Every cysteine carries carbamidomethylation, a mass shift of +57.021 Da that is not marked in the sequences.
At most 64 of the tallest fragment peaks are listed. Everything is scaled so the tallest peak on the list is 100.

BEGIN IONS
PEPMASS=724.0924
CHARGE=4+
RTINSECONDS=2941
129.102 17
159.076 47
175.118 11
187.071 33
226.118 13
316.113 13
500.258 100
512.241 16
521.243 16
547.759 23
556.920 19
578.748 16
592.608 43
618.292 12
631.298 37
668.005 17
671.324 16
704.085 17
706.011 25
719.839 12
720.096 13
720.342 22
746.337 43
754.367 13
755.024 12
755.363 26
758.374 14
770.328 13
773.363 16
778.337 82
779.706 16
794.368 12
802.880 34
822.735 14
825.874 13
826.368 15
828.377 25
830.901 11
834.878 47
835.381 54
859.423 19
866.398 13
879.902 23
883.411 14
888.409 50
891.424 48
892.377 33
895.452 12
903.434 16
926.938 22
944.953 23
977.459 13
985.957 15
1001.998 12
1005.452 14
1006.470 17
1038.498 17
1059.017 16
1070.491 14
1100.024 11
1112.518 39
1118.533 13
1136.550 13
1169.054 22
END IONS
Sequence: DAENKPVEGTAILGQVDILNM[Oxidation]MPNNR, carrying a calcium ion in place of two protons (+37.947 Da) at an undetermined site (85%)
Neutral mass: 2892.340 Da
Fragment matches: [(500.26, "y4"), (778.34, "y6"), (835.38, "y14^2 M+1"), (888.41, "b17^2"), (891.42, "y15^2"), (159.08, "a2"), (834.88, "y14^2"), (1112.52, "b11"), (631.30, "y5"), (802.88, "y14-CH4SO^2"), (187.07, "b2"), (892.38, "y7"), (828.38, "y7-CH4SO"), (944.95, "b18^2"), (547.76, "b11-H2O^2"), (879.90, "b17-NH3^2"), (720.34, "prec-NH3^4 M+2"), (926.94, "y16^2"), (859.42, "y15-CH4SO^2"), (1038.50, "y19-CH4SO^2"), (512.24, "b10-H2O^2"), (521.24, "b10^2"), (826.37, "y14-NH3^2"), (883.41, "b8"), (1005.45, "y8"), (1070.49, "y19^2"), (720.10, "prec-NH3^4 M+1"), (1118.53, "y9"), (977.46, "y17^2"), (866.40, "b8-NH3"), (754.37, "b7"), (316.11, "b3"), (825.87, "y14-H2O^2"), (719.84, "prec-NH3^4"), (175.12, "y1")]

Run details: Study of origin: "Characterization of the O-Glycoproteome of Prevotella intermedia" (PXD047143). The biological source of the sample is Prevotella intermedia ATCC 25611 = DSM 20706. Conditions of this sample: strain: ATCC 25611. Proteins were proteolysed with trypsin. Instrument for these spectra: Orbitrap Fusion Lumos.